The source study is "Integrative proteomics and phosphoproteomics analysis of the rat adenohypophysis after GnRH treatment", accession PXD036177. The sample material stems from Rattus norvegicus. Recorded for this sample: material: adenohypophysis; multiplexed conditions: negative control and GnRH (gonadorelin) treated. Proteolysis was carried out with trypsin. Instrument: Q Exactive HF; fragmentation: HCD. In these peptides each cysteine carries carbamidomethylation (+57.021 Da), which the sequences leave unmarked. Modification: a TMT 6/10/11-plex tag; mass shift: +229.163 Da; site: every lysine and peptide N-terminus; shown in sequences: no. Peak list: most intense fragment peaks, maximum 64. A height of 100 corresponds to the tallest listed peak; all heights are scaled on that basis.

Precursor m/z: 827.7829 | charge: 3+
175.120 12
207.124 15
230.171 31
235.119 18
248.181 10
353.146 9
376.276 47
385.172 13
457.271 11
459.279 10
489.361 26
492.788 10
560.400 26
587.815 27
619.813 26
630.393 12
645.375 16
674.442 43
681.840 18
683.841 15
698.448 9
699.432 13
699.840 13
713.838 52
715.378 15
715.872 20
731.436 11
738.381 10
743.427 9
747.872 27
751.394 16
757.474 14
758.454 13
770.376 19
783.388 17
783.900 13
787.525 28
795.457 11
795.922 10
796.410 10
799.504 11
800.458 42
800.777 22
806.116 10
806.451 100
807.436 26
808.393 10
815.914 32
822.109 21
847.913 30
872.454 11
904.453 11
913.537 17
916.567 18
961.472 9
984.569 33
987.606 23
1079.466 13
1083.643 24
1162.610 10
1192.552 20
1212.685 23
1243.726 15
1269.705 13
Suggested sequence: M[Oxidation]KEEMDGAQAELNALK [0.70] / MKEEM[Oxidation]DGAQAELNALK [0.25]
These differ only in where the modification sits.
Species: Rattus norvegicus
Measured neutral mass: 2480.327 Da
Peak assignments, taking the likeliest candidate:
ion	m/z
tag ion	230.171
y1	376.276
y2	489.361
y3	560.400
b6++	619.813
y4	674.442
b8++	683.841
b9++	747.872
b10++	783.388
y5	787.525
b3-CH4SO	799.504
precursor-CH4SO+++	806.451
precursor-NH3+++	822.109
b11++	847.913
b12++	904.453
y6	916.567
b13++	961.472
y7	987.606
y10	1243.726